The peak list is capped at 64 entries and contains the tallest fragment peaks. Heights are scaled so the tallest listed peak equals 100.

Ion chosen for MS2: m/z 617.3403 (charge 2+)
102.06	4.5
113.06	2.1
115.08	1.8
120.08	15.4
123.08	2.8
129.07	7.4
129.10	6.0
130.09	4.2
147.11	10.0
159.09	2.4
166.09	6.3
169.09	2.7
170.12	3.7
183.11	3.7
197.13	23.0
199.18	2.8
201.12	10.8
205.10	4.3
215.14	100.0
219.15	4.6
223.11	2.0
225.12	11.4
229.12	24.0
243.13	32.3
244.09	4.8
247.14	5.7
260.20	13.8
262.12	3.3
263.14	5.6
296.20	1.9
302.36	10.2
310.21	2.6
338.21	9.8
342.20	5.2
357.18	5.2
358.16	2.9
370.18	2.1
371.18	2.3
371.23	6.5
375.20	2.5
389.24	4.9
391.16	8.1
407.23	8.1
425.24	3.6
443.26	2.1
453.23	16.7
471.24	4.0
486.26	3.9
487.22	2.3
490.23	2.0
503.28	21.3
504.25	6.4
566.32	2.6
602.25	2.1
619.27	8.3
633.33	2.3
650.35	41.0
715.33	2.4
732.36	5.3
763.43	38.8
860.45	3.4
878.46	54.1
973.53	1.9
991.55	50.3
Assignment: EILDLFNELK (secure, 99%)
Modifications: none | Monoisotopic mass: 1232.6653 Da | Precursor error: +0.6 ppm | Intensity explained: 79% | Cleavages seen: 8 of 9 | Order not fixed by the main ion series: E1-I2
What each peak is: 215.14 (a2), 878.46 (y7), 991.55 (y8), 650.35 (y5), 763.43 (y6), 243.13 (b2), 229.12 (internal LD), 503.28 (y4), 453.23 (b4-18), 120.08 (immonium F), 260.20 (y2), 225.12 (b2-18), 201.12 (internal LD-28), 147.11 (y1), 338.21 (b3-18), 391.16 (internal FNE), 371.23 (y3-18), 504.25 (internal LFNE), 129.10 (y1-18), 357.18 (internal NEL), 342.20 (internal ILD), 389.24 (y3), 244.09 (internal NE), 102.06 (a1), 130.09 (y1-17), 471.24 (b4), 486.26 (y4-17), 860.45 (y7-18), 262.12 (internal FN), 566.32 (b5-18), 375.20 (internal LFN), 633.33 (y5-17), 490.23 (internal DLFN), 973.53 (y8-18)

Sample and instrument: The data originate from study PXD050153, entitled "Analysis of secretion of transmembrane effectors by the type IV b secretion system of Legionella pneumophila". The sample is from Legionella pneumophila. Enzyme: trypsin. The instrument was Q Exactive, and the fragmentation method was HCD.